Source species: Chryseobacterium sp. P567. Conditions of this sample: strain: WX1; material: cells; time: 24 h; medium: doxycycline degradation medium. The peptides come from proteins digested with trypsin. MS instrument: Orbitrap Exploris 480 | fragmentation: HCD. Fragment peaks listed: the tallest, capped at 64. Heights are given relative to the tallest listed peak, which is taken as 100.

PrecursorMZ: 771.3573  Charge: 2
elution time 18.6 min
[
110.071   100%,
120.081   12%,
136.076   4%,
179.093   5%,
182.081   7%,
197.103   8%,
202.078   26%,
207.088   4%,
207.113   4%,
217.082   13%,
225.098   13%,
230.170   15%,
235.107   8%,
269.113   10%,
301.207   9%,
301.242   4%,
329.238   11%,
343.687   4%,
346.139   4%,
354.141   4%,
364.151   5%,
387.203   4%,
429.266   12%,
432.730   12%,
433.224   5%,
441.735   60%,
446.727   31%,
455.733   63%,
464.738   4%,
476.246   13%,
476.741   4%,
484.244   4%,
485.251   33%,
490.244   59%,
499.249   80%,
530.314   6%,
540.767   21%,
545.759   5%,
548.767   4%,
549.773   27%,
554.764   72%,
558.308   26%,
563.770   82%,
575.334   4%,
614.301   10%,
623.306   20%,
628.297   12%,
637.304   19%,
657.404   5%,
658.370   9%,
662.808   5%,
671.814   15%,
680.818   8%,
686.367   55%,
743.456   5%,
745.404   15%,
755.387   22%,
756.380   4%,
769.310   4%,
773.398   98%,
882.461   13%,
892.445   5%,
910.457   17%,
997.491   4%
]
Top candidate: [+229.1629]-AQEQSHSEFSY 0.99
PTMs: a TMT 6/10/11-plex tag on the N-terminus
Calculated monoisotopic mass: 1540.6997 Da
Intensity explained: 76%
Cleavages seen: 10 of 10
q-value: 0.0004
Observed mass: 1540.700 Da
Specificity: one end was not made by the enzyme
Stretches of unproven order: none
Labelled peaks: 110.071: immonium H, 120.081: immonium F, 136.076: immonium Y, 182.081: y(1), 197.103: internal-SH-CO, 207.088: internal-SH-H2O, 207.113: internal-FS-CO, 217.082: internal-SE, 225.098: internal-SH, 230.170: tag ion, 235.107: internal-FS, 269.113: y(2), 301.207: b(1), 346.139: internal-SEF-H2O, 354.141: internal-HSE, 364.151: internal-SEF, 429.266: b(2), 446.727: b(6)-H2O++, 455.733: b(6)++, 490.244: b(7)-H2O++, 499.249: b(7)++, 530.314: a(3), 554.764: b(8)-H2O++, 558.308: b(3), 563.770: b(8)++, 628.297: b(9)-H2O++, 637.304: b(9)++, 658.370: a(4), 671.814: b(10)-H2O++, 680.818: b(10)++, 686.367: b(4), 745.404: a(5), 755.387: b(5)-H2O, 756.380: b(5)-NH3, 769.310: y(6), 773.398: b(5), 882.461: a(6), 892.445: b(6)-H2O, 910.457: b(6), 997.491: b(7)